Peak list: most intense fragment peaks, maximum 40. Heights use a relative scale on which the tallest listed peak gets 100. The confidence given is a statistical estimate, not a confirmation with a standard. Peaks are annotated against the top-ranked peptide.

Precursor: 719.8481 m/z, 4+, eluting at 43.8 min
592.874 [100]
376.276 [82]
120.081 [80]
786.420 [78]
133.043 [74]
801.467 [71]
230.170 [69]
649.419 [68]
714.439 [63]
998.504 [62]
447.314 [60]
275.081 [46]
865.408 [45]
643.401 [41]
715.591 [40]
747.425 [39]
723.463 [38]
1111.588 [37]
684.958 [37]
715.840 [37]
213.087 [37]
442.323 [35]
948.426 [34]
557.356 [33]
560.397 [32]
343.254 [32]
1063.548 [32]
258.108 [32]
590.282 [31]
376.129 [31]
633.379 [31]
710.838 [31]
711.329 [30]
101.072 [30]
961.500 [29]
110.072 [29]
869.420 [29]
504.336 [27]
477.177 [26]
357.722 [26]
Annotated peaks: none made
Match: unidentified

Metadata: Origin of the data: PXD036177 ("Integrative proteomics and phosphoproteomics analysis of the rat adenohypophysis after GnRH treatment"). Derived from Rattus norvegicus. The proteins were cleaved with trypsin. Note that the data were acquired on Q Exactive HF with HCD fragmentation.